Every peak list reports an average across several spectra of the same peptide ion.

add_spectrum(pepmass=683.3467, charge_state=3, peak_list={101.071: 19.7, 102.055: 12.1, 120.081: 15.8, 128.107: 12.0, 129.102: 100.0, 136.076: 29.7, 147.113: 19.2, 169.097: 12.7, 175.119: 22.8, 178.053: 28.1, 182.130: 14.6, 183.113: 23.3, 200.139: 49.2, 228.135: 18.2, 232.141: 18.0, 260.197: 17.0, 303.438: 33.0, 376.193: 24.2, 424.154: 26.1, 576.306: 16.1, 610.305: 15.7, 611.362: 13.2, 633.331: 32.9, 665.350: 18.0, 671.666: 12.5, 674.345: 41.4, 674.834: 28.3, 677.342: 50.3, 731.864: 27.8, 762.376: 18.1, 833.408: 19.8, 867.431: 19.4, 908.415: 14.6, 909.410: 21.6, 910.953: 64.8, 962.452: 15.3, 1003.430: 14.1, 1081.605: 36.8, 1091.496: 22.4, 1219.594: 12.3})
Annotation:
a_1+ 101.07
imm E 102.06
y_1+ 175.12
a_2+ 200.14
b_2+ 228.14
y_2+ 232.14
y_4+ 376.19
y_6+ 576.31
y_12++ 610.31
y_7+ 633.33
precursor-H2O+++ 677.34
y_15++ 731.86
y_8+ 762.38
y_9+ 833.41
y_18++ 867.43
y_19++ 910.95
y_10+ 962.45
y_11+ 1091.50
y_12+ 1219.59
Proposed peptide: QVSGTLTAAKEEAEGTVGSGR
Estimated probability: 99%
Modified residues: none; Elemental formula: C83H142N26O34; Theoretical neutral mass: 2047.0182 Da; Intensity explained: 47%; Stretches of unproven order: Q1-V2, G4-L6, T7-A9, T16-V17, G18-S19

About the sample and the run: The sample was prepared from Escherichia coli. Acquired with HCD fragmentation.